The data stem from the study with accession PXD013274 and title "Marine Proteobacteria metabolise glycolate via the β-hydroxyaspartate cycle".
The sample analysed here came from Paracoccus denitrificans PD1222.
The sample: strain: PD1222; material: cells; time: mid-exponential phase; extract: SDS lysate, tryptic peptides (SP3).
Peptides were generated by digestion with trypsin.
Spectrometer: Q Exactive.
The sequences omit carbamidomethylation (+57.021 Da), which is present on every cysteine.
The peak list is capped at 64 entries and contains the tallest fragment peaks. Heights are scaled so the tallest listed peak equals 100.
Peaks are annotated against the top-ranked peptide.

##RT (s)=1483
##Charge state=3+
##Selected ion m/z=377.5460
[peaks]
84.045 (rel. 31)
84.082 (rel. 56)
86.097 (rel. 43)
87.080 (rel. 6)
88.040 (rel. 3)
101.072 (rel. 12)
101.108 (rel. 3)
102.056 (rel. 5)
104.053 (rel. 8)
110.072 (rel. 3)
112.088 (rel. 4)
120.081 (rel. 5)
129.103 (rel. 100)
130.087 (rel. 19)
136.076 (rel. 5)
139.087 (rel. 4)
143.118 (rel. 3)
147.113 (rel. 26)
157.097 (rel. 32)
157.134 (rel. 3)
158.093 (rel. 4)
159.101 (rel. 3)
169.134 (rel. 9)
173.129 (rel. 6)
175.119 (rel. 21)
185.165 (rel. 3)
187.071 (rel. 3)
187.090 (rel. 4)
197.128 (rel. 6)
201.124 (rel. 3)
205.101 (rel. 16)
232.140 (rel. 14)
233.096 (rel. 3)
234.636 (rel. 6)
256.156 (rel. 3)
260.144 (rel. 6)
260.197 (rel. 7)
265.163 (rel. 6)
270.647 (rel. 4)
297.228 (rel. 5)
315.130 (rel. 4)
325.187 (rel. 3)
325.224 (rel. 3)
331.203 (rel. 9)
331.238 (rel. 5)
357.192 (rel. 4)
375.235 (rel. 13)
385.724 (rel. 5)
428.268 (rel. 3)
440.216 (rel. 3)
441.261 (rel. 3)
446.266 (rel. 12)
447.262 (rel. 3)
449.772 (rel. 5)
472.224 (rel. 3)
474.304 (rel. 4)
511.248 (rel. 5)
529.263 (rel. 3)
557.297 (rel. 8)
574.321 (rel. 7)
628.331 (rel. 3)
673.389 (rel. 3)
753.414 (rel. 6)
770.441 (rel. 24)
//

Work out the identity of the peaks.
147.113 is y1 +K; 260.197 is y2 +L; 331.238 is y3 +A; 446.266 is y4 +D; 574.321 is y5 +Q; 673.389 is y6 +V; 770.441 is y7 +P; 385.724 is y7²⁺; 449.772 is y8²⁺ +K; 233.096 is b2 +TM; 129.103 is y1-H2O; 130.087 is y1-NH3; 557.297 is y5-NH3; 753.414 is y7-NH3; 441.261 is y8-NH3²⁺; 270.647 is b5-NH3²⁺; 205.101 is a2; 315.130 is internal QDA; 325.187 is internal PVQ; 325.224 is internal KPV; 440.216 is internal PVQD; 511.248 is internal PVQDA; 84.045 is imm. Q-NH3; 84.082 is imm. K-NH3; 86.097 is imm. L/I; 88.040 is imm. D; 101.072 is imm. Q; 101.108 is imm. K; 104.053 is imm. M

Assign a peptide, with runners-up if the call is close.
TMKPVQDALK
Reliability: 0.99